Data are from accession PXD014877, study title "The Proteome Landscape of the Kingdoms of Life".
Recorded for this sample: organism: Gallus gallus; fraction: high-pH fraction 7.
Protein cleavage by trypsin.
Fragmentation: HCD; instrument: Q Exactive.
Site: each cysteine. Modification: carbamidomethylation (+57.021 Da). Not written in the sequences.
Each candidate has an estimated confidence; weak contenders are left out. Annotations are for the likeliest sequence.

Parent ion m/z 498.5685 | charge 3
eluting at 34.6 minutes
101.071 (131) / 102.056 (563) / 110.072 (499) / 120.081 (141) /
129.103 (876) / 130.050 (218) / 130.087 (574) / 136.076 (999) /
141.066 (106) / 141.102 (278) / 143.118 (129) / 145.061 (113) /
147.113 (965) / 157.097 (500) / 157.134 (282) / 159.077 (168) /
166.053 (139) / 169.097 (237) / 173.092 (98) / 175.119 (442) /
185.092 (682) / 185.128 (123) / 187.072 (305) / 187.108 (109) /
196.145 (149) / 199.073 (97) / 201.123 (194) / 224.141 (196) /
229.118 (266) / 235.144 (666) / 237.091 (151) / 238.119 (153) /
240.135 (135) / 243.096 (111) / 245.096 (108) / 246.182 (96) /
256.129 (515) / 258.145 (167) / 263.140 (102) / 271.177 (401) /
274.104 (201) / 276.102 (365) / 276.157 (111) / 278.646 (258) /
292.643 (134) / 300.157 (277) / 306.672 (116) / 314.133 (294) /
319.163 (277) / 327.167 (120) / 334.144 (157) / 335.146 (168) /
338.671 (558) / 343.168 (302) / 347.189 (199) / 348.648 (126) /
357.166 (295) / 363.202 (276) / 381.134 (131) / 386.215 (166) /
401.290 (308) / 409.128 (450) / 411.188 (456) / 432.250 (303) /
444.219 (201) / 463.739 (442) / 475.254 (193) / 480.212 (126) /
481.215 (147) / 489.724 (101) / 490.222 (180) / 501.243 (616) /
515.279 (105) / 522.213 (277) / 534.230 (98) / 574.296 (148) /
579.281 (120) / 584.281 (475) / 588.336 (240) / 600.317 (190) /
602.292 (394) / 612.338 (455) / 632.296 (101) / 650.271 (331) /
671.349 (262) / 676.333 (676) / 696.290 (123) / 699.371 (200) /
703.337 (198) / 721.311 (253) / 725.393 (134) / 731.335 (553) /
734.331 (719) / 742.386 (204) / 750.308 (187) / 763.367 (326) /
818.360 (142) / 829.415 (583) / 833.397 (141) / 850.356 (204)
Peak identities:
* 147.11 = y1
* 129.10 = y1-H2O
* 676.33 = y6
* 501.24 = b5
* 130.09 = y1-NH3
* 102.06 = immonium E
* 338.67 = y6 2+
* 731.34 = b7
* 584.28 = b6-H2O
* 612.34 = y6-CH4SO
* 602.29 = b6
* 763.37 = y7
* 432.25 = y4
* 343.17 = b3
* 357.17 = b7-H2O 2+
* 314.13 = ESP internal
* 319.16 = y3
* 444.22 = b4
* 699.37 = y7-CH4SO
* 703.34 = a7
* 574.30 = a6
* 818.36 = b8
* 292.64 = b6-H2O 2+
* 579.28 = y5
* 306.67 = y6-CH4SO 2+
Peptide: REGTGTESPM[+15.9949]IGDK
Confidence: secure, 99%
Runners-up: none
Chemical formula: C59H100N18O25S | Precursor error: +0.6 ppm | Matched intensity: 35% | Bond coverage: 10 of 13